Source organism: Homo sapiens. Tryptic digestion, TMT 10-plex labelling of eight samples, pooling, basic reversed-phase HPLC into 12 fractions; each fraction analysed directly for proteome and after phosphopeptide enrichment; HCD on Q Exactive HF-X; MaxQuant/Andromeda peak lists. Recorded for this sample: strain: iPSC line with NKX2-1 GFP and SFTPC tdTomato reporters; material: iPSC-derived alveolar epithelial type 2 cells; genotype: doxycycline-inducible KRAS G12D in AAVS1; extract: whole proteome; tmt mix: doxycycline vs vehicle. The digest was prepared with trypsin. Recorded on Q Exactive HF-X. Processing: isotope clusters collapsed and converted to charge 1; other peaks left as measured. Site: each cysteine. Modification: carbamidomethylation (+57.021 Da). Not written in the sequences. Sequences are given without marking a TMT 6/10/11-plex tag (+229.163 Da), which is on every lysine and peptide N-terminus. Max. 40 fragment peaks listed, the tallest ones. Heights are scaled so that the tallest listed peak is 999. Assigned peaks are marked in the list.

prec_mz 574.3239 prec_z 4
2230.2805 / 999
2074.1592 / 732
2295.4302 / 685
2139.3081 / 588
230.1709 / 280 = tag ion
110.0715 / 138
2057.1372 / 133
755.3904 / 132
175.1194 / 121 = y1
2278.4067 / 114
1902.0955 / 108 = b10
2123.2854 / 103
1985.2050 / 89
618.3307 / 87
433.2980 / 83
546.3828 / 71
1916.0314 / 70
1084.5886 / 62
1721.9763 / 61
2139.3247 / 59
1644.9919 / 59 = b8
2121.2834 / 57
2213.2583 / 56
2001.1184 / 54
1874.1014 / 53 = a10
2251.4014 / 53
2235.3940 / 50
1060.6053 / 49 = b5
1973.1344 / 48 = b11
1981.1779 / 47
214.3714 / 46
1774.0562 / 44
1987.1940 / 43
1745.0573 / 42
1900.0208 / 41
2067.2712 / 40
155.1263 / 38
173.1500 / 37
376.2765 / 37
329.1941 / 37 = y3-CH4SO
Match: KQEESVQKQEAM[Oxidation]R (90%)
Modifications: oxidation on M12 | Molecular formula: C88[13C]12H171N24[15N]3O31S | Calculated mass: 2293.2669 Da | Precursor mass error: -0.2 ppm | Cleavages seen: 5 of 12 | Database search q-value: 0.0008 | Precursor neutral mass: 2293.266 Da | Stretches of unproven order: K1-S5, V6-K8, Q9-E10